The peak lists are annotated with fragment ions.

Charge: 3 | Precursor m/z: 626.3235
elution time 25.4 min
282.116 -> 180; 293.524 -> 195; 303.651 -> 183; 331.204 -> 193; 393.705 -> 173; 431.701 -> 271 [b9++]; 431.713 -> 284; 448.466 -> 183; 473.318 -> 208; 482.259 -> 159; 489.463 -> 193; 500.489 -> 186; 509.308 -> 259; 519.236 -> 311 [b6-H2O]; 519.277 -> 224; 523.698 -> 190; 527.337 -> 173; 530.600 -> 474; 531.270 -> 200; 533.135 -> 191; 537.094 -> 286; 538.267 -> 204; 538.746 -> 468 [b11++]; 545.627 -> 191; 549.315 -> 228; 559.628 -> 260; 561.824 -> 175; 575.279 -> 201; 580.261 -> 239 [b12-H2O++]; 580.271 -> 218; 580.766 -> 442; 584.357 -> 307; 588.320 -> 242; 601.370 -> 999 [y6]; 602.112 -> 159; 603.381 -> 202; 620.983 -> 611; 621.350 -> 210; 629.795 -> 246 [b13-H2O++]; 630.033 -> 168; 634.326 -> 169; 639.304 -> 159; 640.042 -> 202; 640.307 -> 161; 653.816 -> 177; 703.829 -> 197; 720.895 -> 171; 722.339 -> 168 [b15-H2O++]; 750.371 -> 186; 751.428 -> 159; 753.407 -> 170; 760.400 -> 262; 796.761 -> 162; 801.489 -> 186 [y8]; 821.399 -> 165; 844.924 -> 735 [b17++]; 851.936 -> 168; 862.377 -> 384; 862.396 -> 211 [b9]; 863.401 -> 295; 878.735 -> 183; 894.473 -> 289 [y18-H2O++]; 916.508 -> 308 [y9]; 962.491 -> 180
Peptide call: AGHPSSPPMVDTVQGKVLG
How sure: 0.90
Modified residues: none
Theoretical neutral mass: 1875.9513 Da
Mass error: -1.4 ppm
Explained intensity: 28%
Backbone bonds with an ion: 5 of 18
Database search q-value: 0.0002
From protein: Carboxylesterase 1E (Ces1e, Q64176)
Residues: 18-36
Taxon: Mus musculus
Observed mass: 1875.949 Da
Order not fixed by the main ion series: A1-M9, T12-V13, Q14-V17, L18-G19

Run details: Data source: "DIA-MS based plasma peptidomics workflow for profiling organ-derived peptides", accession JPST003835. The origin of the sample is Mus musculus. Recorded for this sample: material: liver; extract: endogenous peptide extract. Protease digestion: not performed. MS/MS acquired on timsTOF HT.